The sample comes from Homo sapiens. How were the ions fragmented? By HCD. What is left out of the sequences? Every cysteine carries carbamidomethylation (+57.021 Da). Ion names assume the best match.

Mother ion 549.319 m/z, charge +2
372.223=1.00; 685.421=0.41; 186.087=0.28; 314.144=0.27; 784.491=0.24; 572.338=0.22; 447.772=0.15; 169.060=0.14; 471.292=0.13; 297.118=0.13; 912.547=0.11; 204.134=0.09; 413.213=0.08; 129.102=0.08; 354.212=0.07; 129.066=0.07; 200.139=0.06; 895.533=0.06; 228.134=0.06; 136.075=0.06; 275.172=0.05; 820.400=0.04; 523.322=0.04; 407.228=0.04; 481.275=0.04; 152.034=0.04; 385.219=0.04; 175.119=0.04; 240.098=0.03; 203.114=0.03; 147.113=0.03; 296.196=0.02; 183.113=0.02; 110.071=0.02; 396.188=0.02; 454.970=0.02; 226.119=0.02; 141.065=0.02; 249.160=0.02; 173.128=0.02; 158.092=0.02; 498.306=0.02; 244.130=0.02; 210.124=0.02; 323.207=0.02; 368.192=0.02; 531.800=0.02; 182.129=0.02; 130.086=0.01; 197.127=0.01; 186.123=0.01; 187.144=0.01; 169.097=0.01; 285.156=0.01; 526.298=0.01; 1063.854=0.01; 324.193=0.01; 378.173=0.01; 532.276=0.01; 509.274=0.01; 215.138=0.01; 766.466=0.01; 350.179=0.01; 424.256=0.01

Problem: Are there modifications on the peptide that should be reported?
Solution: None to report.

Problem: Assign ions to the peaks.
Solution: 147.113 (y1 +K); 204.134 (y2 +G); 275.172 (y3 +A); 372.223 (y4 +P); 471.292 (y5 +V); 572.338 (y6 +T); 685.421 (y7 +L); 784.491 (y8 +V); 912.547 (y9 +Q); 186.087 (b2 +GQ); 314.144 (b3 +Q); 413.213 (b4 +V); 526.298 (b5 +L); 129.102 (y1-H2O); 130.086 (y1-NH3); 186.123 (y2-H2O); 354.212 (y4-H2O); 447.772 (y9-H2O^2); 169.060 (b2-NH3); 297.118 (b3-NH3); 396.188 (b4-NH3); 509.274 (b5-NH3); 158.092 (a2); 385.219 (a4); 498.306 (a5); 129.066 (AG internal); 169.097 (PA internal); 187.144 (LT-CO internal); 197.127 (VP internal); 200.139 (QV-CO internal); 215.138 (LT internal); 226.119 (PAG internal); 228.134 (QV internal)

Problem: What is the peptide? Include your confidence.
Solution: GQQVLTVPAGK
Chance of being right: 0.99
Runners-up: none close

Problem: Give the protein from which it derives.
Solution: GA-binding protein subunit beta-2 (GABPB2, Q8TAK5), residues 305 to 315.